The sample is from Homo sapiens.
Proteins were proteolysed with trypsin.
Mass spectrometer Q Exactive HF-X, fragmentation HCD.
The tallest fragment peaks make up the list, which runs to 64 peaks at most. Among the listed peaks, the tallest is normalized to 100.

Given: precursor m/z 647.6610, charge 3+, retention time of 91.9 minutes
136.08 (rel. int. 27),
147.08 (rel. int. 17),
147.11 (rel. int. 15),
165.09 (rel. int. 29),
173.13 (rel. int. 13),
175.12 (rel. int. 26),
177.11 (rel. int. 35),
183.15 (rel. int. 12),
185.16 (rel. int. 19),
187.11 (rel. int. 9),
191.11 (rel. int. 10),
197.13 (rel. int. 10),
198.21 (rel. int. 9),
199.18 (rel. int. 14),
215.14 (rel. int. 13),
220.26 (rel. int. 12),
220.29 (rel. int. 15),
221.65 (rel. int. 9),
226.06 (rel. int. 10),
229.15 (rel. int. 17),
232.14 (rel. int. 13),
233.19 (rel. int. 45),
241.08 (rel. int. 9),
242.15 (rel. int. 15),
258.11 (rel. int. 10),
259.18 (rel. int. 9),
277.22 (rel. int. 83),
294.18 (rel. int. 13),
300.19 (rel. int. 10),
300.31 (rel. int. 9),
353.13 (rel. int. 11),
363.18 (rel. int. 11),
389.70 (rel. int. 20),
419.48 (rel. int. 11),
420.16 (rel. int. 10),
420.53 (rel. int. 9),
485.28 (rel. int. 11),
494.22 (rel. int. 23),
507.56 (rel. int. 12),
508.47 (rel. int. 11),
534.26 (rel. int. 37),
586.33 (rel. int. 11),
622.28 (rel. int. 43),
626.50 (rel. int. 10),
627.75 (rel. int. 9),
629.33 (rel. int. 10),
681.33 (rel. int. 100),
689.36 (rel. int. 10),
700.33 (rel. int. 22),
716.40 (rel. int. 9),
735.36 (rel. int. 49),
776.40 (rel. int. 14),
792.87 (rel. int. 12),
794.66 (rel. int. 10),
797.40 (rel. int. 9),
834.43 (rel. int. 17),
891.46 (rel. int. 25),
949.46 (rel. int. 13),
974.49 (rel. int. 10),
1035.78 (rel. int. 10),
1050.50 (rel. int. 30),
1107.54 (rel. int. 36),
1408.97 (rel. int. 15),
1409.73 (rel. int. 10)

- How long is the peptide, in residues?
  The peptide has 16 residues.

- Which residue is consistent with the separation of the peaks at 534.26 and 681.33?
  For a gap of 147.07, the match is phenylalanine (F), with residue mass 147.07.

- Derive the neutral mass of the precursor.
  1939.961 Da, from (m/z − 1.00728) × 3.

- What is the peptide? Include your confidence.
  RYVDFPITDVLQMMGR
Chance of being right: 0.99
Alternative assignments: none

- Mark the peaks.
  immonium Y at 136.08, y(1) at 175.12, internal IT-H2O at 197.13, internal IT at 215.14, y(2) at 232.14, internal LQ at 242.15, y(3) at 363.18, b(6)++ at 389.70, y(4) at 494.22, b(4) at 534.26, y(5) at 622.28, b(5) at 681.33, y(6) at 735.36, y(7) at 834.43, b(7) at 891.46, y(8) at 949.46, b(8)-H2O at 974.49, y(9) at 1050.50, b(9) at 1107.54

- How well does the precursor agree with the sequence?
  The calculated m/z comes out at 647.6622, for an error of -1.9 ppm.